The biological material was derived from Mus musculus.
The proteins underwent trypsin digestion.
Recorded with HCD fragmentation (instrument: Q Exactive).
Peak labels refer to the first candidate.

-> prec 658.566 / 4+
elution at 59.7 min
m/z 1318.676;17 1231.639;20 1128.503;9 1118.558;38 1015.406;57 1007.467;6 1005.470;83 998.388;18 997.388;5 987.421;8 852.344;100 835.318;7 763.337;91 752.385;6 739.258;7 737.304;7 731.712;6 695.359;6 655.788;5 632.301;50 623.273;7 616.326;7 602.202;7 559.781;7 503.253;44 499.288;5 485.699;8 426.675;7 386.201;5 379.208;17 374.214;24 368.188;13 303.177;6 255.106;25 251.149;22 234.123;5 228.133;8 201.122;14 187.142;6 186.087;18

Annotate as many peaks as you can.
b7: 852.344
y6: 763.337
y7: 1005.470
b8: 1015.406
y5: 632.301
y4: 503.253
y8: 1118.558
y3: 374.214
b2: 251.149
y9: 1231.639
int(NA): 186.087
b8-NH3: 998.388
y10: 1318.676
b3: 379.208
int(SL): 201.122
b9: 1128.503
int(IN): 228.133
b5: 623.273
b7-NH3: 835.318
b7++: 426.675
y8++: 559.781
y9++: 616.326
y12++: 752.385
y2: 303.177
y11++: 695.359
int(INAS): 386.201
b8-H2O: 997.388

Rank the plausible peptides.
LHQEDNDYINASLIK[GG]MEEAQR (99%)

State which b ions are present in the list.
b2, b3, b5, b7, b8 and b9.

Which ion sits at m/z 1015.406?
m/z 1015.406 is labelled b8, which refers to the first 8 residues (LHQEDNDY), charge 1+.